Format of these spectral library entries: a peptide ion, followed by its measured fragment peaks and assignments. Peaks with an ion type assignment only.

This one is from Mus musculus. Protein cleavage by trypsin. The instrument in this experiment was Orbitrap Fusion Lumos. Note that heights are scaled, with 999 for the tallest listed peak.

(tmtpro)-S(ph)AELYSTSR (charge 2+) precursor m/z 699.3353
136.075; 124 <imm(Y)>,
158.092; 72 <y1-NH3>,
175.119; 324 <y1>,
245.124; 45 <y2-NH3>,
305.214; 277 <whole tag>,
450.230; 55 <y4>,
574.316; 82 <b3-H3PO4>,
613.294; 50 <y5>,
650.346; 999 <precursor-H3PO4++>,
687.397; 111 <b4-H3PO4>,
726.378; 120 <y6>,
850.462; 53 <b5-H3PO4>,
926.455; 76 <y8>
Reliability: 99%

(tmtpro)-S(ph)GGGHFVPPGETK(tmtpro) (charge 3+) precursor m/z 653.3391
110.071; 110 <imm(H)>,
120.080; 66 <imm(F)>,
155.081; 41 <PG internal>,
284.124; 49 <PGE internal>,
305.214; 87 <whole tag>,
381.176; 29 <PPGE internal>,
409.240; 29 <y5-H2O++>,
418.245; 218 <y5++>,
451.319; 215 <y1>,
464.751; 20 <b7-H3PO4++>,
545.300; 150 <b4-H3PO4>,
552.367; 121 <y2>,
643.277; 30 <b4>,
681.409; 60 <y3>,
682.358; 159 <b5-H3PO4>,
738.430; 188 <y4>,
752.340; 162 <a5>,
780.335; 387 <b5>,
829.426; 326 <b6-H3PO4>,
835.483; 299 <y5>,
899.408; 167 <a6>,
927.403; 119 <b6>,
928.494; 128 <b7-H3PO4>,
932.536; 999 <y6>
Reliability: 99%

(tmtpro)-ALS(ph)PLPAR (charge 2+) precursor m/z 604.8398
175.119; 296 <y1>,
229.129; 39 <y2-NH3>,
305.214; 124 <whole tag>,
325.198; 29 <y3-H2O>,
326.182; 376 <y3-NH3>,
343.209; 410 <y3>,
348.256; 89 <a1>,
376.251; 237 <b1>,
489.335; 144 <b2>,
536.319; 31 <y5-NH3>,
553.345; 999 <y5>,
558.357; 675 <b3-H3PO4>,
622.367; 65 <y6-H3PO4>,
655.409; 117 <b4-H3PO4>,
735.451; 98 <y7-H3PO4>,
768.493; 244 <b5-H3PO4>,
838.475; 40 <a5>,
866.469; 30 <b5>,
1208.671; 157 <precursor>
Reliability: 99%

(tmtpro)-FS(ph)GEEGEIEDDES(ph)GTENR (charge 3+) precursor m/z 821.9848
112.087; 101 <imm(R-NH3)>,
175.119; 461 <y1>,
187.071; 284 <GE internal>,
215.139; 115 <EI-CO internal>,
241.082; 159 <EE-H2O internal>,
243.133; 101 <EI internal>,
259.092; 90 <EE internal>,
305.214; 292 <whole tag>,
452.282; 146 <b1>,
521.304; 143 <b2-H3PO4>,
576.273; 305 <y5>,
645.294; 228 <y6-H3PO4>,
707.368; 541 <b4-H3PO4>,
774.337; 496 <y7-H3PO4>,
805.344; 291 <b4>,
836.410; 467 <b5-H3PO4>,
889.363; 439 <y8-H3PO4>,
893.432; 354 <b6-H3PO4>,
934.386; 152 <b5>,
991.408; 128 <b6>,
1004.390; 735 <y9-H3PO4>,
1022.473; 999 <b7-H3PO4>,
1120.450; 341 <b7>,
1133.432; 673 <y10-H3PO4>,
1246.516; 220 <y11-H3PO4>
Reliability: 98%